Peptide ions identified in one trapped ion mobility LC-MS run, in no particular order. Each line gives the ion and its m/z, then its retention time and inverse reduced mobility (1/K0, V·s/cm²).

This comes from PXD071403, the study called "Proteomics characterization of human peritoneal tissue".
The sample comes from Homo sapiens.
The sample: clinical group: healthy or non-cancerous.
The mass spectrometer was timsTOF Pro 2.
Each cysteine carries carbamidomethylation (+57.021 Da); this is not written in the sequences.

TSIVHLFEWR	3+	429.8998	31.3	0.766
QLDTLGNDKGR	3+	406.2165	7.5	0.748
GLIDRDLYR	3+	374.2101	17.6	0.678
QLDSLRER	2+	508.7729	15.0	0.830
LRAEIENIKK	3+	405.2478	8.6	0.709
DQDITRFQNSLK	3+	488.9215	18.4	0.769
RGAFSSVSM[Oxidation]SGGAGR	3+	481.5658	8.1	0.794
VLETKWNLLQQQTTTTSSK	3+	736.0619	23.9	0.884
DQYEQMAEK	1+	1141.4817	9.7	1.436
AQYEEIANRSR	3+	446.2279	8.8	0.749
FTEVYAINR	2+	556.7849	17.9	0.859
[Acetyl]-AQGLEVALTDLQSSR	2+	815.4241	39.3	1.101
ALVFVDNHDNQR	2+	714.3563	13.8	0.972
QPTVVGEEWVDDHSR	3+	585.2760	20.2	0.882
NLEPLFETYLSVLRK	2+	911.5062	38.6	1.133
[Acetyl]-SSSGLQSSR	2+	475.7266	7.0	0.820
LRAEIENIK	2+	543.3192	11.8	0.866
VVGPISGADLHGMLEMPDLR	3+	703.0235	33.3	0.883
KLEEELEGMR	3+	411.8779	16.0	0.729
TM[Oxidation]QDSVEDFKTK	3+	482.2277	9.5	0.757
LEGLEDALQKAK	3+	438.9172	20.4	0.763
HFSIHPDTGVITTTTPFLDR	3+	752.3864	27.9	0.923
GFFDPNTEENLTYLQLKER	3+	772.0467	31.4	0.986
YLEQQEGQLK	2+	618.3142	11.5	0.897
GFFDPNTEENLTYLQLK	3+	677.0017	34.7	0.894